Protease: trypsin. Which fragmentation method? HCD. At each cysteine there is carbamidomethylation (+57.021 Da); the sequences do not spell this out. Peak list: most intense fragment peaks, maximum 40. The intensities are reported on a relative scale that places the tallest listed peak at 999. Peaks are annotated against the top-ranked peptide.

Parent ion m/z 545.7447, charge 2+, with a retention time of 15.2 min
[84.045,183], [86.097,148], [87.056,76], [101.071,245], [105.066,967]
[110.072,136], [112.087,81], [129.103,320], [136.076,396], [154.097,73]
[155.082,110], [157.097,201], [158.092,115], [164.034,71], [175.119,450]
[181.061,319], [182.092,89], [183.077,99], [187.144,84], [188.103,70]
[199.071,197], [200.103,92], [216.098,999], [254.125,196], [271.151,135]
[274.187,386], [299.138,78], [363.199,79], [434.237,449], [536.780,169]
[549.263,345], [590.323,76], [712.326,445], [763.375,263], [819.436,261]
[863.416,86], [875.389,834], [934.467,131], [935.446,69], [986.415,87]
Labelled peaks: 175.119 y1+ +R, 363.199 y3+ +TS, 434.237 y4+ +A, 549.263 y5+ +D, 712.326 y6+ +Y, 875.389 y7+ +Y, 216.098 b2+ +SQ, 158.092 y1-NH3+, 986.415 y8-NH3+, 199.071 b2-NH3+, 188.103 a2+, 84.045 imm Q-NH3, 101.071 imm Q, 112.087 imm R-NH3, 136.076 imm Y
Top candidate: SQYYDATSR
Confidence: 99%
Modified residues: none
Elemental formula: C46H67N13O18
Calculated mass: 1089.4727 Da
Share of listed intensity explained: 52%
Bonds covered: 6 of 8
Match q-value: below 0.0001
Observed mass: 1089.475 Da
Residues whose order the peaks leave open: S1-Q2, T7-S8